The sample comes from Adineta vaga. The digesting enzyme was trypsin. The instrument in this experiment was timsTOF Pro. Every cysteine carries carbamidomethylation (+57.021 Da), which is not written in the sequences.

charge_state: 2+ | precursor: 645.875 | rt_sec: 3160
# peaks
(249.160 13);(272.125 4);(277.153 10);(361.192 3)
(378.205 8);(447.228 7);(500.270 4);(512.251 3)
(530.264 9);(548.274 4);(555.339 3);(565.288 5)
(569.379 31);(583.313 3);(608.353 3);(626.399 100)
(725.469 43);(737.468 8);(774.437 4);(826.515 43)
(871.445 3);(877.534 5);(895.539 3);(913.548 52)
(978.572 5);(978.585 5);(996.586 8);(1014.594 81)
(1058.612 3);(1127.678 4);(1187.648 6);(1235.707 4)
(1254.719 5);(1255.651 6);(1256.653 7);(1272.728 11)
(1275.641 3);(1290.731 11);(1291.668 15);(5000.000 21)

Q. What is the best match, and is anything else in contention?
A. YLTSTVGPALIR, 0.99

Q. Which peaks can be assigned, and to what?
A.
ion	m/z
y5	569.379
y6	626.399
y7	725.469
y8	826.515
y9	913.548
y10	1014.594
y11	1127.678
b2	277.153
b3	378.205
y9-H2O	895.539
y10-H2O	996.586
y11-H2O^2+	555.339
b4-H2O	447.228
b5-H2O	548.274
a2	249.160

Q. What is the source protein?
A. Uncharacterized protein (EDS130_LOCUS7320, A0A813W1I1, Adineta ricciae), residues 21 to 32 (other genes whose proteins hold it: 1).

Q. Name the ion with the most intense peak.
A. The annotation at m/z 626.399 is y6, which stands for the last 6 residues (GPALIR), charge 1+.

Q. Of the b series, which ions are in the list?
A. b2 and b3.